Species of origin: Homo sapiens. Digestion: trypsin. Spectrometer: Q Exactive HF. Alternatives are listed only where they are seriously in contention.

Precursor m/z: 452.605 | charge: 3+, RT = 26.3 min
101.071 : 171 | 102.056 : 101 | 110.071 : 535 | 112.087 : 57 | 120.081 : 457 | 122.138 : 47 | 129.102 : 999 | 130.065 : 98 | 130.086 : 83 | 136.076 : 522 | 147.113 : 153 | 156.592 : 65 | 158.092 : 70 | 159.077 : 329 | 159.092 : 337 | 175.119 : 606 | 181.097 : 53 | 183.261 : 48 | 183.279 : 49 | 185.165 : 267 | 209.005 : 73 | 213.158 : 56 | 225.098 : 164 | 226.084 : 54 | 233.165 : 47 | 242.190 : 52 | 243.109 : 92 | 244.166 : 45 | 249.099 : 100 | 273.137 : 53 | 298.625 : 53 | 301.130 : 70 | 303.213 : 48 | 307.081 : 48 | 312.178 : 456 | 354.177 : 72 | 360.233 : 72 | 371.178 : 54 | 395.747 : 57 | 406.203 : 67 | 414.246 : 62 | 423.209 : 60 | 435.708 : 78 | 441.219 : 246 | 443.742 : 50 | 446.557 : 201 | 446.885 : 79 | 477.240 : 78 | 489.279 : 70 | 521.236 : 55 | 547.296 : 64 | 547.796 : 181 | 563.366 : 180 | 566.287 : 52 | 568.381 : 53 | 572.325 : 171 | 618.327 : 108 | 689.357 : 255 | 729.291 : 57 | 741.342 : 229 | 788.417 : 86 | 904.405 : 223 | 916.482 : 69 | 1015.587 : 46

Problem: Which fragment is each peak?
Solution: 175.12 -> y(1) | 303.21 -> y(2) | 360.23 -> y(3) | 489.28 -> y(4) | 618.33 -> y(5) | 689.36 -> y(6) | 788.42 -> y(7) | 916.48 -> y(8) | 572.33 -> y(10)++ | 213.16 -> b(2) | 568.38 -> b(5) | 158.09 -> y(1)-NH3 | 185.17 -> a(2) | 101.07 -> immonium Q | 102.06 -> immonium E | 112.09 -> immonium R-NH3

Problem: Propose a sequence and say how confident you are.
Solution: VLKVQVAEEGKR, probability 0.99
Looks chimeric with: DAQHYGGWEHR/3 at m/z 452.53, with 312.18 -> y(2) | 441.22 -> y(3) | 729.29 -> b(7) | 741.34 -> y(6) | 904.41 -> y(7)